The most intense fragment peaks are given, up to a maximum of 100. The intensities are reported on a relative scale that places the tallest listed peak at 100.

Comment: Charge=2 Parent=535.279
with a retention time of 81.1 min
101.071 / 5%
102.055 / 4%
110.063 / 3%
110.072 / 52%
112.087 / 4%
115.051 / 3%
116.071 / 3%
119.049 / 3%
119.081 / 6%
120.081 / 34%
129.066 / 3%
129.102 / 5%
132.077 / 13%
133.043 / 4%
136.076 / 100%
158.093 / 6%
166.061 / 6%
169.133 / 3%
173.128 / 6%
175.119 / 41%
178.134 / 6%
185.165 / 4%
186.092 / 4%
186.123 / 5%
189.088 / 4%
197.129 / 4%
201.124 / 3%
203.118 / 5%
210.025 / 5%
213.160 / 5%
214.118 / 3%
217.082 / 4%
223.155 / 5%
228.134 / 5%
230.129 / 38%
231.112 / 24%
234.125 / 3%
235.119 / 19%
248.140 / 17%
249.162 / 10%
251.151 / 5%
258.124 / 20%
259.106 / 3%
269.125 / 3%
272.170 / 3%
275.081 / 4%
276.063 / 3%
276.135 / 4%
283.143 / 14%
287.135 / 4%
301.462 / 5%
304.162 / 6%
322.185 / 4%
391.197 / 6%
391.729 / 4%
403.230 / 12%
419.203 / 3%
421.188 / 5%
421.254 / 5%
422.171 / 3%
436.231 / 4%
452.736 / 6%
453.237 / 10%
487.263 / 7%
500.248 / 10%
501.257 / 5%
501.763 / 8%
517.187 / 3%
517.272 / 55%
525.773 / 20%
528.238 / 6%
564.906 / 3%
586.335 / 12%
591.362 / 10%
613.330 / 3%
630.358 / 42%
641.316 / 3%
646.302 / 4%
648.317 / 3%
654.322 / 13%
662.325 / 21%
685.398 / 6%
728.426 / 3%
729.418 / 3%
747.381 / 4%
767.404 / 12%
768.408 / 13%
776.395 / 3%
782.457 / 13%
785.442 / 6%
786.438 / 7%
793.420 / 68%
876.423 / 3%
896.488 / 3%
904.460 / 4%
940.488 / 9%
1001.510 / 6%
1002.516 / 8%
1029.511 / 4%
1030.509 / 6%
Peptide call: QFYINVER picked at isotope +1
Confidence in the match: good
Mods: none
Theoretical neutral mass: 1067.5400 Da
Explained intensity: 50%
Cleavages seen: 7 of 7
Observed mass: 1068.543 Da (M+1 peak)
Order not fixed by the main ion series: none
Peak identities: 101.071 -> a1+, 102.055 -> immonium E, 112.087 -> immonium R-NH3, 120.081 -> immonium F, 136.076 -> immonium Y, 158.093 -> y1-NH3+, 175.119 -> y1+, 186.123 -> internal NV-CO, 214.118 -> internal NV, 228.134 -> internal IN, 248.140 -> a2+, 258.124 -> b2-H2O+, 259.106 -> b2-NH3+, 276.135 -> b2+, 287.135 -> y2-NH3+, 304.162 -> y2+, 391.197 -> internal YIN, 403.230 -> y3+, 421.188 -> b3-H2O+, 422.171 -> b3-NH3+, 500.248 -> y4-NH3+, 517.272 -> y4+, 525.773 -> parent-H2O++, 613.330 -> y5-NH3+, 630.358 -> y5+, 648.317 -> b5-H2O+, 747.381 -> b6-H2O+, 776.395 -> y6-NH3+, 793.420 -> y6+, 876.423 -> b7-H2O+, 940.488 -> y7+

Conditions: The material is from Sus scrofa domesticus. Peptides were produced with trypsin as the protease. For these measurements the instrument was Q Exactive HF and fragmentation was done by HCD.